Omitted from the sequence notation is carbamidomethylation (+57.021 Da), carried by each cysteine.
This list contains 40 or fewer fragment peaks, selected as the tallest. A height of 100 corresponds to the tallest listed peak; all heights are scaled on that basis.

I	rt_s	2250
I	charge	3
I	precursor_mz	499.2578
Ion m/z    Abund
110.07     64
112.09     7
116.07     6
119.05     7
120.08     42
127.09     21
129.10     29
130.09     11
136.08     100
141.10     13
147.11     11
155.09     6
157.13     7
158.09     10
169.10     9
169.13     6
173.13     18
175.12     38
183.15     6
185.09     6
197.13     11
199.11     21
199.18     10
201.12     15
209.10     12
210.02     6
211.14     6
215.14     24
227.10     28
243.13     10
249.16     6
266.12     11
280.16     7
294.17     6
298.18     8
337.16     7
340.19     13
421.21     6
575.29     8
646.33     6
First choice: APELLYYAHQYK (70%)
Observed mass: 1494.752 Da
Assigned peaks:
147.11: y1
575.29: y4
646.33: y5
169.10: b2
129.10: y1-18
130.09: y1-17
421.21: y3-17
141.10: a2
337.16: internal AHQ
340.19: internal PEL
110.07: imm H
136.08: imm Y

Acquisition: Organism: Vicugna pacos. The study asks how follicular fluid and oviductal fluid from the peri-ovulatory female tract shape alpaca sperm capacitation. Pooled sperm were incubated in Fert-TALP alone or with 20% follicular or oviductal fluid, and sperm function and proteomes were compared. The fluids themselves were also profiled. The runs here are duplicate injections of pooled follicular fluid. Sample conditions: material: follicular fluid; time: preovulatory (7-9 mm follicles). The peptides come from proteins digested with trypsin. Instrument used: Q Exactive. Fragmentation used: HCD.